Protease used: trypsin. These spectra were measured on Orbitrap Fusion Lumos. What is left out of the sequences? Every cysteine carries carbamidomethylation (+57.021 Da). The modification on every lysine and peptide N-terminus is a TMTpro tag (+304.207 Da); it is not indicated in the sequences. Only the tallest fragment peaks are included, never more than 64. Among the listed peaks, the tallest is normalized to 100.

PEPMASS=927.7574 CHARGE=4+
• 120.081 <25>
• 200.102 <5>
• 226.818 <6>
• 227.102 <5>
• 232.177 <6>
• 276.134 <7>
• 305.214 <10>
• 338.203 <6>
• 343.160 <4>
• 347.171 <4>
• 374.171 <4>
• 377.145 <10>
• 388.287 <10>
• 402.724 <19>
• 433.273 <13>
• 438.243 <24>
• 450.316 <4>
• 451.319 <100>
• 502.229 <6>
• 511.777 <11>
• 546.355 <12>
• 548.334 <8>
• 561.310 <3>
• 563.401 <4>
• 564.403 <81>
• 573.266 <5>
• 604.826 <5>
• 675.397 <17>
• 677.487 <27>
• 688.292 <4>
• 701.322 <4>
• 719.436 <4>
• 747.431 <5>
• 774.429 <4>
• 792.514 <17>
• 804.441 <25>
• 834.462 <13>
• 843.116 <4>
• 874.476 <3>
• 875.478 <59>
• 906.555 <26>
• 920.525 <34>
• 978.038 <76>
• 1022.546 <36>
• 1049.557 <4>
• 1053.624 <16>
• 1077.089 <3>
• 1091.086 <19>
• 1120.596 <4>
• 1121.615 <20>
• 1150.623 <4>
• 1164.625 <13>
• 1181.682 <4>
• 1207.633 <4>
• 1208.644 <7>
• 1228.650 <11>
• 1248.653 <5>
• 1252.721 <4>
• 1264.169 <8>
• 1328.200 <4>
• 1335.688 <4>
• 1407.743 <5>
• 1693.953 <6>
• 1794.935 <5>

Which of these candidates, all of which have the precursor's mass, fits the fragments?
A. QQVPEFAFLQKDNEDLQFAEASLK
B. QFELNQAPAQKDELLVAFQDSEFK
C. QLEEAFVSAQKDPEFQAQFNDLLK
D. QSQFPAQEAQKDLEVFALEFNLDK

QLEEAFVSAQKDPEFQAQFNDLLK, choice C. Matching the b and y ions to the spectrum gives 3 for A, 3 for B, 24 for C and 2 for D.

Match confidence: confident, 99%
Marked peaks: 120.081 imm(F), 200.102 internal-AQ, 227.102 internal-PE, 276.134 internal-FQ, 305.214 whole tag, 343.160 internal-NDL, 347.171 internal-FQA, 374.171 internal-PEF, 377.145 internal-FND, 433.273 b1, 451.319 y1, 502.229 internal-PEFQ, 546.355 b2, 548.334 internal-KD, 564.403 y2, 573.266 internal-PEFQA, 675.397 b3, 677.487 y3, 701.322 internal-PEFQAQ, 719.436 internal-SAQK, 747.431 internal-AQKD, 774.429 internal-KDPE, 792.514 y4, 804.441 b4, 875.478 b5, 906.555 y5, 920.525 b11^2+, 978.038 b12^2+, 1022.546 b6, 1053.624 y6, 1091.086 b14^2+, 1121.615 b7, 1164.625 b15^2+, 1181.682 y7, 1208.644 b8, 1228.650 b16^2+, 1252.721 y8, 1264.169 b17^2+, 1328.200 b18^2+, 1407.743 b10